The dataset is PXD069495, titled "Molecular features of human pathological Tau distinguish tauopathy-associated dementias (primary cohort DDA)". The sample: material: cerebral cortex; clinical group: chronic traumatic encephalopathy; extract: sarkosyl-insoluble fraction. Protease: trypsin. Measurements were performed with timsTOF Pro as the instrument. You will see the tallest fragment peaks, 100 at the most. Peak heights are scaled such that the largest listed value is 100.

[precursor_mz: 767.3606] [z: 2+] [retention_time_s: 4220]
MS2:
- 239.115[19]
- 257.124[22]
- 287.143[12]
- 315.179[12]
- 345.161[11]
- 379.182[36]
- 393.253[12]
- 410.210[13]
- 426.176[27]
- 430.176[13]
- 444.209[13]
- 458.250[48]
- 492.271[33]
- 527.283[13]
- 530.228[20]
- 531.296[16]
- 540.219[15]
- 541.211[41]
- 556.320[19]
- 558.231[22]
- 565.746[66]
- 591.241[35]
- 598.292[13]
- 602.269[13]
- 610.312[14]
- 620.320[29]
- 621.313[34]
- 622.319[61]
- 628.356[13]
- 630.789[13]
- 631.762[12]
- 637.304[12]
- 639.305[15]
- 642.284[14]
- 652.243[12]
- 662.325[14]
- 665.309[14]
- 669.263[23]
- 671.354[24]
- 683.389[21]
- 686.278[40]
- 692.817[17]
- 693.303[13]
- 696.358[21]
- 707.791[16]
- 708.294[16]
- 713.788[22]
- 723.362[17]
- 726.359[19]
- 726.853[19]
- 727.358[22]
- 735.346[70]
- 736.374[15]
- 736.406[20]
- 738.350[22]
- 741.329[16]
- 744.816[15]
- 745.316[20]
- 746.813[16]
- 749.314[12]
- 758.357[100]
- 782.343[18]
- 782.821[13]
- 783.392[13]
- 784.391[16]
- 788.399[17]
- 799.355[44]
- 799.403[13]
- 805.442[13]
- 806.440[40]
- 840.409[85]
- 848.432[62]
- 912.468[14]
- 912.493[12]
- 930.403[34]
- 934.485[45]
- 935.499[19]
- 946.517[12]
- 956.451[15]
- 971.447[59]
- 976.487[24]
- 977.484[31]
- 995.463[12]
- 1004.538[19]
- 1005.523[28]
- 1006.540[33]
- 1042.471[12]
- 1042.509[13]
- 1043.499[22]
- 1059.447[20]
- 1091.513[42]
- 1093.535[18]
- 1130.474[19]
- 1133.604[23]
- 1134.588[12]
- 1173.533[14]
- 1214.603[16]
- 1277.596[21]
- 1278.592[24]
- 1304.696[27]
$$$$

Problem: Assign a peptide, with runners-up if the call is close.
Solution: QQWDQLDQLGM(ox)R
Certainty: 0.99
Close rivals: -

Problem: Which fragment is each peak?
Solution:
m/z 239.12: b2-H2O
m/z 257.12: b2
m/z 315.18: y3-CH4SO
m/z 379.18: y3
m/z 426.18: b3-NH3
m/z 430.18: internal-QWD
m/z 540.22: b4-H2O
m/z 541.21: b4-NH3
m/z 556.32: y5-CH4SO
m/z 558.23: b4
m/z 620.32: y5
m/z 630.79: y10-NH3++
m/z 639.31: y10++
m/z 669.26: b5-NH3
m/z 735.35: y6
m/z 758.36: precursor-H2O++
m/z 782.34: b6-NH3
m/z 848.43: y7
m/z 912.49: y8-CH4SO
m/z 976.49: y8
m/z 1042.47: b8
m/z 1091.51: y9
m/z 1277.60: y10
m/z 1278.59: y10 isotope

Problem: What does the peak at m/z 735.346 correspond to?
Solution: m/z 735.346: y6, the last 6 residues (DQLGMR), charge 1+.

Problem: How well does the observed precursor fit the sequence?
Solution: By calculation the m/z is 767.3594, which means an error of +1.6 ppm.

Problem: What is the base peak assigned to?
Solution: That's precursor-H2O++ at m/z 758.357, in other words the whole peptide after loss of water.

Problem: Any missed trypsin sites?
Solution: No missed cleavages.